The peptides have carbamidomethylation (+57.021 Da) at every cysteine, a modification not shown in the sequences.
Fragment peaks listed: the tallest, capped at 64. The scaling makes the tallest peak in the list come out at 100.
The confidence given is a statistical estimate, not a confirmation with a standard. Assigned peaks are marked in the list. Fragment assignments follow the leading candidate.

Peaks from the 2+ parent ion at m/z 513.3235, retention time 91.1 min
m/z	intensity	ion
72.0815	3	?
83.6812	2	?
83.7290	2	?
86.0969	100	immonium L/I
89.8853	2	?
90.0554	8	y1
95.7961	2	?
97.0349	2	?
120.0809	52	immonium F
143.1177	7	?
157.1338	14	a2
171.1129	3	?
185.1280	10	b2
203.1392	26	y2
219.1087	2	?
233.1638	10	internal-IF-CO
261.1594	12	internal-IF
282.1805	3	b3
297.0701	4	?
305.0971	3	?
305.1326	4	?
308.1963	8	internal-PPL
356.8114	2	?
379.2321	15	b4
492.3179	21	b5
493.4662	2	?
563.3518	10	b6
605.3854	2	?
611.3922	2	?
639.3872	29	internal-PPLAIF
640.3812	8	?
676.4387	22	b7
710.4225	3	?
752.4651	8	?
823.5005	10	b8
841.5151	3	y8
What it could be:
  LAPPLAIFLA (prob. 50%)
  LAPPIAIFLA (prob. 50%)
These differ only by I and L, which have the same mass.
Measured neutral mass: 1024.632 Da

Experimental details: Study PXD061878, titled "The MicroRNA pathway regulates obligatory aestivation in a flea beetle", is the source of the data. Sample organism: Psylliodes chrysocephalus. Protein cleavage by trypsin. Instrument used: Q Exactive. Fragmentation used: HCD.